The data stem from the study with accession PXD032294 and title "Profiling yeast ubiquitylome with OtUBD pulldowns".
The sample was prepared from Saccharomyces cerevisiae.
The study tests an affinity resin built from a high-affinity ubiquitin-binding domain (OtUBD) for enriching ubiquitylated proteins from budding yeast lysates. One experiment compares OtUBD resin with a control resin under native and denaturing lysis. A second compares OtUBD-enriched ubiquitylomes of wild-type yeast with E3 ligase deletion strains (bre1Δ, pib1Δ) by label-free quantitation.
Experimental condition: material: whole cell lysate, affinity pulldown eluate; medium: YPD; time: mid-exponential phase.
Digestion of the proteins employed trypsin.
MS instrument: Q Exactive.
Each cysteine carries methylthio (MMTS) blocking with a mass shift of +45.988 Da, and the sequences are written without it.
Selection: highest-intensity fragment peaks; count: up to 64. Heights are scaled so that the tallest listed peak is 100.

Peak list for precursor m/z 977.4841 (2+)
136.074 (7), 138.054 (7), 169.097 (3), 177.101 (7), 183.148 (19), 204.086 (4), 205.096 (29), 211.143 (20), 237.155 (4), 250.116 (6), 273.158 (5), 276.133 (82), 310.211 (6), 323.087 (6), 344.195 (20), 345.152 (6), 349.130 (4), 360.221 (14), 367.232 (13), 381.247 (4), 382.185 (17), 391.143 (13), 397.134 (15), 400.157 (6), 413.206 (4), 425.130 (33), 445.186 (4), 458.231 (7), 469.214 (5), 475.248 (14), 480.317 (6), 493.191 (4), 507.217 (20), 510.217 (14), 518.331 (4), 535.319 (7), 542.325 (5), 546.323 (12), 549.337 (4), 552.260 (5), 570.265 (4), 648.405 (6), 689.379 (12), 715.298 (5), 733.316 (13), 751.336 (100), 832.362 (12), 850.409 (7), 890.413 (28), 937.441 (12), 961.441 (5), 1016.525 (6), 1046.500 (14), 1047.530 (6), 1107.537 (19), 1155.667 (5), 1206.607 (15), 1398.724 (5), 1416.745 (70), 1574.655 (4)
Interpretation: GFACIPLVGISVPFHSTY
Estimated confidence: very high
Not ruled out: nothing close
Molecular formula: C92H136N20O23S2
Theoretical neutral mass: 1952.9529 Da
Error: +0.4 ppm
Explained intensity: 67%
From protein: Fatty acid synthase subunit beta (FAS1, P07149)
Taxon: Saccharomyces cerevisiae
Neutral mass: 1952.954 Da
Cleavage: one end was not made by the enzyme
Peak assignments:
136.074,imm. Y
177.101,a(2)
183.148,internal IP-CO
205.096,b(2)
211.143,internal IP
276.133,b(3)
310.211,internal PLV
344.195,internal VPF
367.232,internal PLVG
382.185,internal PFH
397.134,a(4)
425.130,b(4)
469.214,internal PFHS
480.317,internal PLVGI
507.217,y(4)
570.265,internal PFHST
733.316,y(6)-H2O
751.336,y(6)
850.409,y(7)
937.441,y(8)
1107.537,y(10)
1206.607,y(11)
1398.724,y(13)-H2O
1416.745,y(13)